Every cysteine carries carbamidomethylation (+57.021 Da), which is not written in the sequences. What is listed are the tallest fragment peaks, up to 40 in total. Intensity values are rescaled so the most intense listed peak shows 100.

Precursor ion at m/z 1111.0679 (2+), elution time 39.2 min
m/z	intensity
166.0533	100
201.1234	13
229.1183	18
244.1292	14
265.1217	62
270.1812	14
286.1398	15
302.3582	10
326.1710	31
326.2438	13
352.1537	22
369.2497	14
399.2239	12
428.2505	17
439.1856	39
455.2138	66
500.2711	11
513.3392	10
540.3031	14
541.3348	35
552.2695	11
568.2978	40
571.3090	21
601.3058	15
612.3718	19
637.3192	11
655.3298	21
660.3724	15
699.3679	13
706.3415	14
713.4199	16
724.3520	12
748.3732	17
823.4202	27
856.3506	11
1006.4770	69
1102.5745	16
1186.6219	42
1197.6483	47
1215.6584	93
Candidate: KDAIIATNTSSIPLDEISSVM(ox)
Est. probability: 99%
Modifications: oxidation on M21 | Chemical formula: C94H161N23O36S | Matched intensity: 73% | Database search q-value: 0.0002 | Precursor neutral mass: 2220.121 Da | Peptide ends: one end was not made by the enzyme
Assignments:
166.0533	100	y_1
201.1234	13	y_2-CH4SO
229.1183	18	LD internal
244.1292	14	b_2
265.1217	62	y_2
270.1812	14	unknown
286.1398	15	unknown
302.3582	10	unknown
326.1710	31	PLD internal
326.2438	13	unknown
352.1537	22	y_3
369.2497	14	AIIA internal
399.2239	12	unknown
428.2505	17	b_4
439.1856	39	y_4
455.2138	66	PLDE internal
500.2711	11	unknown
513.3392	10	a_5
540.3031	14	unknown
541.3348	35	b_5
552.2695	11	y_5
568.2978	40	PLDEI internal
571.3090	21	unknown
601.3058	15	unknown
612.3718	19	b_6
637.3192	11	unknown
655.3298	21	PLDEIS internal
660.3724	15	unknown
699.3679	13	unknown
706.3415	14	unknown
713.4199	16	b_7
724.3520	12	unknown
748.3732	17	unknown
823.4202	27	unknown
856.3506	11	unknown
1006.4770	69	y_9
1102.5745	16	b_11
1186.6219	42	unknown
1197.6483	47	b_12-H2O
1215.6584	93	b_12

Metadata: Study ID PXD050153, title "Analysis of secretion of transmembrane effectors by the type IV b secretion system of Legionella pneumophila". The sample was obtained from Legionella pneumophila. For digestion, trypsin was used. The measurements used Q Exactive as the mass spectrometer and HCD for fragmentation.